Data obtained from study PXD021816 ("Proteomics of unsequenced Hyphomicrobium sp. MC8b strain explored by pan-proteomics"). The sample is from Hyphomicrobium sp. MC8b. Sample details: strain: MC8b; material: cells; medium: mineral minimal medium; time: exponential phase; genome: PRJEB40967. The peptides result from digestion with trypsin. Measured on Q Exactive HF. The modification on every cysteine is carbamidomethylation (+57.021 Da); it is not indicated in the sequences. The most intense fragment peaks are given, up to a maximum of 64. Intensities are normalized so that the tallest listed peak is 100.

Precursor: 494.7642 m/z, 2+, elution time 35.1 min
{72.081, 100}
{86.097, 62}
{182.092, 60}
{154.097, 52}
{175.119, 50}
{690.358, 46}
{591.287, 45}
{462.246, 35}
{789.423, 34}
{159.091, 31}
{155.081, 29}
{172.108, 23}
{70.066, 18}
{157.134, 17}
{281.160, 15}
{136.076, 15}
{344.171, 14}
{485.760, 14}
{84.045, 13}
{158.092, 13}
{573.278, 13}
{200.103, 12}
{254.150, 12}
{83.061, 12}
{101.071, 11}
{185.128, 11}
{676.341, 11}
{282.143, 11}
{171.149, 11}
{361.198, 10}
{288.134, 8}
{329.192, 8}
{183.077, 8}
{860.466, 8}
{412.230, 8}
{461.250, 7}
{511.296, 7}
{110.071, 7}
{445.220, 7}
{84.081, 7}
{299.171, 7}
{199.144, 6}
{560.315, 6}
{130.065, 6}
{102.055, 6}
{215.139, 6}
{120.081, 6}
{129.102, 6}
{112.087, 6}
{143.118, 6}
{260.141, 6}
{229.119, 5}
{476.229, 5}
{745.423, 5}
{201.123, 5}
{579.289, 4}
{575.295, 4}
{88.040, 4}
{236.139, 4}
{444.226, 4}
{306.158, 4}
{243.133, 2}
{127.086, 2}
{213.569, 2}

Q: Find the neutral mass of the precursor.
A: Taking the proton mass 1.00728 off the m/z and then multiplying by 2 gives 987.514 Da.

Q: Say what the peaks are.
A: 175.119 = y1 +R, 361.198 = y2 +W, 462.246 = y3 +T, 591.287 = y4 +E, 690.358 = y5 +V, 789.423 = y6 +V, 860.466 = y7 +A, 200.103 = b2 +QA, 299.171 = b3 +V, 158.092 = y1-17, 344.171 = y2-17, 445.220 = y3-17, 573.278 = y4-18, 182.092 = b2-18, 183.077 = b2-17, 281.160 = b3-18, 282.143 = b3-17, 101.071 = a1, 172.108 = a2, 485.760 = parent-18^2, 171.149 = internal VV-28, 199.144 = internal VV, 201.123 = internal VE-28, 229.119 = internal VE, 260.141 = internal TW-28, 288.134 = internal TW, 72.081 = imm V, 84.045 = imm E-18, 102.055 = imm E, 112.087 = imm R-17, 159.091 = imm W

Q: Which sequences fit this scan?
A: {"QAVVETWR": 0.99}

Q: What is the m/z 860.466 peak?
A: m/z 860.466, ion y7, the last 7 residues (AVVETWR), charge 1+.